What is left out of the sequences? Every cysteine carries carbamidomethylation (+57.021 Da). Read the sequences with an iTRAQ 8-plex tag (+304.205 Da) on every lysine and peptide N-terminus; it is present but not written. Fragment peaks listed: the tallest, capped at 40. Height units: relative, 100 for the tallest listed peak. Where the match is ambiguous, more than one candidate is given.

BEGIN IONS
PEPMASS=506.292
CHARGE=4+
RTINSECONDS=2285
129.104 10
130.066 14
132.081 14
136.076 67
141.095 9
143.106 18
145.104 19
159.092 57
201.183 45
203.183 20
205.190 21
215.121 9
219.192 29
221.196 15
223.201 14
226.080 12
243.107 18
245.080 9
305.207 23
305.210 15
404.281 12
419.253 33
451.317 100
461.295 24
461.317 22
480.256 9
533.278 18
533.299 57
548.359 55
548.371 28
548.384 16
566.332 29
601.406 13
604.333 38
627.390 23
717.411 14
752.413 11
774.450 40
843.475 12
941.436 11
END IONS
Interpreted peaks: imm W (159.092); intact tag (305.210); b1 (419.253); y1 (451.317); b2 (533.299); y2 (566.332); b3 (604.333); b4 (717.411); y3 (752.413)
Assignment: NNALNQVVLWDK - confident
Calculated monoisotopic mass: 2021.1519 Da | Explained intensity: 35% | Cleavages seen: 7 of 11 | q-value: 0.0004 | Protein match: Signal peptidase complex subunit 3 (SPCS3, A0ABI7VXF6) | Residues: 97-108 | Species: Felis catus | Order taken from the database: N5-L9

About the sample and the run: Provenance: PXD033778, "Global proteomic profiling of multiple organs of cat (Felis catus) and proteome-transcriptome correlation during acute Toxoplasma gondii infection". Biological source: Felis catus. Conditions of this sample: time: 7 days post-infection. The protein sample was treated with trypsin for digestion. Run on TripleTOF 5600.